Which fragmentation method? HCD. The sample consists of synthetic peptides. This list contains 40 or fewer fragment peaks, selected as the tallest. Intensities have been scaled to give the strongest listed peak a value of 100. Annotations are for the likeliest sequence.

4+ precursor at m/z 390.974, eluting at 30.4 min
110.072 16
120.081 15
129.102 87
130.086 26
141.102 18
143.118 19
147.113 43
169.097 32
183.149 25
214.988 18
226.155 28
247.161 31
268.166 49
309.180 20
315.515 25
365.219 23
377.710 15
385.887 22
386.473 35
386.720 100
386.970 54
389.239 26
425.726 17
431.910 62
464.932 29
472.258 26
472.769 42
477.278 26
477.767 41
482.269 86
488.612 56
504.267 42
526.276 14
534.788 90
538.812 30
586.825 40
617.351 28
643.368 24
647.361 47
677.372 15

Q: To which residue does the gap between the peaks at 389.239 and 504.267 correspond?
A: For a gap of 115.028, the match is aspartate (D), with residue mass 115.027.

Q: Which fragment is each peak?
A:
H immonium	110.07
y1-H2O	129.10
y1-NH3	130.09
a2	141.10
y1	147.11
b2	169.10
internal PK	226.16
b5^2+	247.16
b3	268.17
y5^2+	309.18
b9^3+	315.52
b4	365.22
y6^2+	377.71
p-H2O^4+	386.47
p-NH3^4+	386.72
p-NH3^4+ 13C	386.97
y3	389.24
y11^3+	431.91
y12^3+	464.93
b13^3+	472.26
b9^2+	472.77
y8^2+	477.77
y13^3+	488.61
y4	504.27
y9-NH3^2+	526.28
y9^2+	534.79
b11^2+	586.83
y5	617.35
b12^2+	643.37
y11^2+	647.36
internal PKNSLH	677.37

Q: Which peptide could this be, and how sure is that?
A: PAVPKNSLHLDLEK [very high, 99%]

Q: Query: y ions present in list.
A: y1, y3, y4, y5, y6, y8, y9, y11, y12 and y13.